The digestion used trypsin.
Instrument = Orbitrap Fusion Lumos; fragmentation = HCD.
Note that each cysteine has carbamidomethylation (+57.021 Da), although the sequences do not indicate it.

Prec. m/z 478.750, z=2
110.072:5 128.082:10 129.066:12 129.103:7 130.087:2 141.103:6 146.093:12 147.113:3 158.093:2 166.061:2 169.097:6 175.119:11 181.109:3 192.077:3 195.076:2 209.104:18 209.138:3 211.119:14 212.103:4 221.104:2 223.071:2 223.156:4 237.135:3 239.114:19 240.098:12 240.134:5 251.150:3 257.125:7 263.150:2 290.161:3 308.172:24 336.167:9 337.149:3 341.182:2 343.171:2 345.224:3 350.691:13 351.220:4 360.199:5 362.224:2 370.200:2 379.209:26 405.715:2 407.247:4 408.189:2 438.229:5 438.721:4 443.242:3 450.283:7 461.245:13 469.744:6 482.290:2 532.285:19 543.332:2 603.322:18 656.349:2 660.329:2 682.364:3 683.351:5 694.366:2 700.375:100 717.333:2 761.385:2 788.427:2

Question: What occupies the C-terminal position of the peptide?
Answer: Arginine, i.e. R.

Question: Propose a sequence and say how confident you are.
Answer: QQPAATGQR [almost certain]

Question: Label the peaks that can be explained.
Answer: {"y1": 175.119, "y3": 360.199, "y4": 461.245, "y5": 532.285, "y6": 603.322, "y7": 700.375, "y7(2+)": 350.691, "b2": 257.125, "y1-NH3": 158.093, "y3-NH3": 343.171, "y7-H2O": 682.364, "y7-NH3": 683.351, "y8-H2O(2+)": 405.715, "b2-H2O": 239.114, "b2-NH3": 240.098, "b3-H2O": 336.167, "b3-NH3": 337.149, "b4-NH3": 408.189, "precursor-H2O(2+)": 469.744, "internal PA-CO": 141.103, "internal PA": 169.097, "internal PAA": 240.134, "internal PAAT": 341.182}

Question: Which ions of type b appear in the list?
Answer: b2.

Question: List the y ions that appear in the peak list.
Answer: y1, y3, y4, y5, y6 and y7.

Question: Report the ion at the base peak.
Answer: At m/z 700.375 the ion is y7, which denotes the last 7 residues (PAATGQR), charge 1+.